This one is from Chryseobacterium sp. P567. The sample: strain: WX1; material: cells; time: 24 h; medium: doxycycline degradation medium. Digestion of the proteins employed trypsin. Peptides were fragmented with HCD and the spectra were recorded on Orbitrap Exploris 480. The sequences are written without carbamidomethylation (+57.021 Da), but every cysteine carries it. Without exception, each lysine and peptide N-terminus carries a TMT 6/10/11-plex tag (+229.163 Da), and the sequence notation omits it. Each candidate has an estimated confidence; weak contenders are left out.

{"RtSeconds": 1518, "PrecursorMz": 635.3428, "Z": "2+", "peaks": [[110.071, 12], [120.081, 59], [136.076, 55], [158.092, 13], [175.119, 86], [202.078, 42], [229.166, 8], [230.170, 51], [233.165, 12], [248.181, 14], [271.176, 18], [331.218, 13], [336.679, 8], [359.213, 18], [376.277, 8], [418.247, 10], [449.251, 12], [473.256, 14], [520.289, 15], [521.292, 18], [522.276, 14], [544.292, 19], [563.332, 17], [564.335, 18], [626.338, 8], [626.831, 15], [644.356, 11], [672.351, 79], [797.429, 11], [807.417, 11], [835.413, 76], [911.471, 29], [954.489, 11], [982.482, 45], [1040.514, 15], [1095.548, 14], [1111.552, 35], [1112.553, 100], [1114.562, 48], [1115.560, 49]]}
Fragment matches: y1 = 175.12, y6 = 797.43, y7 = 911.47, b1 = 359.21, b2 = 473.26, b3 = 544.29, b4 = 672.35, b5 = 835.41, b6 = 982.48, y1-NH3 = 158.09, y2-NH3 = 271.18, y3-NH3 = 418.25, a1 = 331.22, a4 = 644.36, a5 = 807.42, a6 = 954.49, precursor-H2O²⁺ = 626.34, precursor-NH3²⁺ = 626.83, F immonium = 120.08, Y immonium = 136.08, cleaved tag = 230.17
Assignment: ENAQYFIR (99%)
Modified residues: only the fixed ones; Formula: C55[13C]4H89N14[15N]O16; Calculated mass: 1268.6716 Da; Precursor mass error: -0.5 ppm; Bond coverage: 7 of 7; Protein match: Cholesterol oxidase (EU348_14780, A0A411DPR6); Protein positions: 432-439